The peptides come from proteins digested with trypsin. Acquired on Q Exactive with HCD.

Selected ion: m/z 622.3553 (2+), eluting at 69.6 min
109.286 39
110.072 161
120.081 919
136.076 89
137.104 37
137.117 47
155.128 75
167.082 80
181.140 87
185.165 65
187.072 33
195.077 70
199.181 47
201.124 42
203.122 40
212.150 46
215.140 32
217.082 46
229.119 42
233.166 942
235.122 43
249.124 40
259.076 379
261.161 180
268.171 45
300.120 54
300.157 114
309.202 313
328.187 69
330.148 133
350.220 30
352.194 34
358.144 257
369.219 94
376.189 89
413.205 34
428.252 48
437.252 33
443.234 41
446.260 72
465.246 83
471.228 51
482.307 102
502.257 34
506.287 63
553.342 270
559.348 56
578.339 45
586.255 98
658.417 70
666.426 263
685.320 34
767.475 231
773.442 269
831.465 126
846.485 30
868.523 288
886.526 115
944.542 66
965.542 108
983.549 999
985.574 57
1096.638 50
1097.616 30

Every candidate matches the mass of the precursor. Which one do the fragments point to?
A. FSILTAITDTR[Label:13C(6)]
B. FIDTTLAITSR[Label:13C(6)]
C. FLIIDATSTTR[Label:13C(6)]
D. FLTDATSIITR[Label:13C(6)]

B, FIDTTLAITSR[Label:13C(6)].

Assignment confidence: near certain
Marked peaks: 181.140 = y1 +R[Label:13C(6)]; 268.171 = y2 +S; 369.219 = y3 +T; 482.307 = y4 +I; 553.342 = y5 +A; 666.426 = y6 +L; 767.475 = y7 +T; 868.523 = y8 +T; 983.549 = y9 +D; 1096.638 = y10 +I; 261.161 = b2 +FI; 376.189 = b3 +D; 352.194 = y3-NH3; 965.542 = y9-H2O; 233.166 = a2; 201.124 = int. ID-CO; 215.140 = int. TL; 217.082 = int. DT; 229.119 = int. ID; 120.081 = imm(F)